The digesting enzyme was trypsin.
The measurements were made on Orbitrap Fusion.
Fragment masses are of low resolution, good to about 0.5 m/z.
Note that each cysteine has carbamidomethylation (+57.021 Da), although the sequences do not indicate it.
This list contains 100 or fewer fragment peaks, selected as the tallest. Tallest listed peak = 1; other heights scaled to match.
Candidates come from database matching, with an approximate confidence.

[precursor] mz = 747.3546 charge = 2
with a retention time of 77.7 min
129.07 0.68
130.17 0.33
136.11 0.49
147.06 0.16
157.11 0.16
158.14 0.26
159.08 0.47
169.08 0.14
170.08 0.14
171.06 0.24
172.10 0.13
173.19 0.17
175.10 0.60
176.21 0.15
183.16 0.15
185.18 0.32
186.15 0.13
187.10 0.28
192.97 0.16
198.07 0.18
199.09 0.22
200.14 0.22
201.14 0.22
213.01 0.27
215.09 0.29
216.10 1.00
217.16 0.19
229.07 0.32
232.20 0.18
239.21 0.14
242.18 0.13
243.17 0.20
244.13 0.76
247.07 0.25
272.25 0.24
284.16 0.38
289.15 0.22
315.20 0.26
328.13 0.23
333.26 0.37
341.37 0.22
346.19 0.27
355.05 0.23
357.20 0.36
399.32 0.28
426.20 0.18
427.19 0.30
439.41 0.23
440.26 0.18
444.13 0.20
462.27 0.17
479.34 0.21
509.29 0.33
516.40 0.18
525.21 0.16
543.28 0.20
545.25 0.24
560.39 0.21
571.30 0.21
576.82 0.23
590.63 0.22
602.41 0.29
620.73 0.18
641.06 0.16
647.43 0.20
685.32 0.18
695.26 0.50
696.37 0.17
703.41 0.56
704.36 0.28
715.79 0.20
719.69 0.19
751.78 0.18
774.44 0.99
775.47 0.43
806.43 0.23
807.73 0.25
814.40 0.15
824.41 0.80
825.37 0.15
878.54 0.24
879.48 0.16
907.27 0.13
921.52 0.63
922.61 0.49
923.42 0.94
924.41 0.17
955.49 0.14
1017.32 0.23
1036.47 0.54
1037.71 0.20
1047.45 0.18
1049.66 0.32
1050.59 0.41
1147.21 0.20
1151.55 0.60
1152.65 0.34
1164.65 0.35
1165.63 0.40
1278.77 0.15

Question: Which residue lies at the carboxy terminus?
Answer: Arginine, i.e. R.

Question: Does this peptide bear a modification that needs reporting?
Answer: No modification to report.

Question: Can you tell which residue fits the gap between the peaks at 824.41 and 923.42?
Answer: The gap equals 99.01 and corresponds to valine (V), which has a residue mass of 99.07.

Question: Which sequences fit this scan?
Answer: GGEVDLVEWYGNR (prob. 0.99)

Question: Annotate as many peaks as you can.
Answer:
216.10 a3
923.42 y7
824.41 y6
244.13 b3
1151.55 y9
175.10 y1
1036.47 y8
695.26 y5
136.11 imm(Y)
159.08 imm(W)
1152.65 y9 M+1
509.29 y4
346.19 y3
315.20 a4
328.13 y3-H2O
289.15 y2
571.30 b6
543.28 a6
924.41 y7 M+1
696.37 y5 M+1
462.27 y7++
157.11 y1-H2O
825.37 y6 M+1

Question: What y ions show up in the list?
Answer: y1, y2, y3, y4, y5, y6, y7, y8 and y9.

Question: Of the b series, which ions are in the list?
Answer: b3 and b6.

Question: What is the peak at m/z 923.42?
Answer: m/z 923.42: y7, the last 7 residues (VEWYGNR), charge 1+.

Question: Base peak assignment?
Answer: At m/z 216.10 the ion is a3, which denotes the first 3 residues (GGE), charge 1+, minus CO.